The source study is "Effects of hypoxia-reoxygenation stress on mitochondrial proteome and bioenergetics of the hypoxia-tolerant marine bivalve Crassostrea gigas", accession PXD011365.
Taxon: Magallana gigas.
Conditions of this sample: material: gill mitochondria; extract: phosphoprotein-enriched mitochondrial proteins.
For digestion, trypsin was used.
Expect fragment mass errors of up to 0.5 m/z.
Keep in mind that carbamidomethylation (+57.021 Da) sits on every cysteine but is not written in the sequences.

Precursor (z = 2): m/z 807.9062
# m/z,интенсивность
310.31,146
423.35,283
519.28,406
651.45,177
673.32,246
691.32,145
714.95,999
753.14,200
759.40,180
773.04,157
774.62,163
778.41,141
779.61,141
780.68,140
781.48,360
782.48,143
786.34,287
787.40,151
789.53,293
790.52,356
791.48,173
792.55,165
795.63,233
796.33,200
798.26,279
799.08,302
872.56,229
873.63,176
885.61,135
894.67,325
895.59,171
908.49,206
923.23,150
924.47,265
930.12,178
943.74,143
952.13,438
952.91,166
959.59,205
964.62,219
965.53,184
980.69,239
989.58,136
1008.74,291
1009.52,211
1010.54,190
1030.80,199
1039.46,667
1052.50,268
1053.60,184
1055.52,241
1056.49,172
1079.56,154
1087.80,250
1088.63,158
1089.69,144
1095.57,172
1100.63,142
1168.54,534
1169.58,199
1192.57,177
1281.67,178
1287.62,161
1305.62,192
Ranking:
#1 SVFLEDICDIIYK	99%
Mods: only the fixed ones; Chemical formula: C74H115N15O23S; Mass error: -2.0 ppm; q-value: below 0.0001; Measured neutral mass: 1613.798 Da; Order not shown by the fragments: S1-V2, I7-C8, Y12-K13
Peak labels:
310.31  y2
423.35  y3
519.28  y4-NH3
651.45  y5
673.32  b6-H2O
691.32  b6
714.95  y11++
786.34  b7-H2O
787.40  b7-H2O isotope
799.08  precursor-H2O++
924.47  y7
1039.46  y8
1079.56  b9
1168.54  y9
1169.58  y9 isotope
1192.57  b10
1281.67  y10
1287.62  b11-H2O
1305.62  b11